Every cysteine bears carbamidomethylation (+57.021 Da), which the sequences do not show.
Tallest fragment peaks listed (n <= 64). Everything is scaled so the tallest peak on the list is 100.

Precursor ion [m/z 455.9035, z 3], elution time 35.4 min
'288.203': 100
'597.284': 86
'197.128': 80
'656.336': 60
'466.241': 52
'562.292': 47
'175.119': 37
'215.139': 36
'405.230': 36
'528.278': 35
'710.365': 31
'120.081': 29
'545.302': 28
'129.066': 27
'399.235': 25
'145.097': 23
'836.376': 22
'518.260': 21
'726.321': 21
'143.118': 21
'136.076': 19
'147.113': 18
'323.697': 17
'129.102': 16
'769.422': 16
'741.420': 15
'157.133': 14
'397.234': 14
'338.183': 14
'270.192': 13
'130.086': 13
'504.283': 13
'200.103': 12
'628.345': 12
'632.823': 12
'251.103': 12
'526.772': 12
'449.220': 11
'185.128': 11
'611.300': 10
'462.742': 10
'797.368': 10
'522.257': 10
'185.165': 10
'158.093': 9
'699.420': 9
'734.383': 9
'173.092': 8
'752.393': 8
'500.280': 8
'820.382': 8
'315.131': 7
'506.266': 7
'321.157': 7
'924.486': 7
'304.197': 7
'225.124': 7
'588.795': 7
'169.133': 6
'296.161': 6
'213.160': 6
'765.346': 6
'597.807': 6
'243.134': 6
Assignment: RLEEQLMQYR
Match confidence: firm
Also possible: none
Chemical formula: C58H96N18O18S; Calculated monoisotopic mass: 1364.6871 Da; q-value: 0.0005; From protein: Golgin subfamily A member 3 (Golga3, P55937); Observed mass: 1364.689 Da
Annotated peaks:
136.076 → Imm-Y
158.093 → y1-17
175.119 → y1
270.192 → b2
321.157 → y2-17
338.183 → y2
399.235 → b3
466.241 → y3
500.280 → a4
528.278 → b4
597.284 → y4
628.345 → a5
656.336 → b5
710.365 → y5
752.393 → b6-17
769.422 → b6

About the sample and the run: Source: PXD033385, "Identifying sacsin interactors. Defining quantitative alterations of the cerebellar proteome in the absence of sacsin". Species listed for the study: Homo sapiens and Mus musculus. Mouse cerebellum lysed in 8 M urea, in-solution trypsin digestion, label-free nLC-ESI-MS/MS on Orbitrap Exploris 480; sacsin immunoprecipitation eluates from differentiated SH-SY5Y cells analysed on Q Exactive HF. Sample conditions: strain: C57BL/6; material: cerebellum; genotype: wild type; extract: whole tissue lysate (8 M urea); method: Orbitrap Exploris 480. For digestion, trypsin was used. These are HCD spectra.